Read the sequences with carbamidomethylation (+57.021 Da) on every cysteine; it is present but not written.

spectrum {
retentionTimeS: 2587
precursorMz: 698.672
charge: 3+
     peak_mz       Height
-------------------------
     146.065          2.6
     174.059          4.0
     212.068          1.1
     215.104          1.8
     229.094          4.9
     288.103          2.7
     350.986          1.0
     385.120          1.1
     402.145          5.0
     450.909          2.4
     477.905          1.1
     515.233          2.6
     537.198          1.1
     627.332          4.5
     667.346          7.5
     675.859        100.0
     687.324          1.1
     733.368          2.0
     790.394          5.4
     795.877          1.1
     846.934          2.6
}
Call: [Acetyl]-MNNLNDPPNWNIRPNSR (90%)
Chemical formula: C88H136N30O28S
Matched intensity: 93%
Source protein: Coiled-coil domain-containing protein 127 (CCDC127, Q96BQ5)
Position in protein: 1-17
Fragment ions:
| m/z | ion |
|---|---|
| 146.065 | a1 |
| 174.059 | b1 |
| 229.094 | internal NN |
| 288.103 | b2 |
| 385.120 | b3-NH3 |
| 402.145 | b3 |
| 515.233 | b4 |
| 627.332 | y10^2+ |
| 667.346 | y11-NH3^2+ |
| 675.859 | y11^2+ |
| 733.368 | y12^2+ |
| 790.394 | y13^2+ |
| 846.934 | y14^2+ |

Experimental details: Sample: Homo sapiens. Enzyme used for proteolysis: trypsin. Fragmentation | HCD.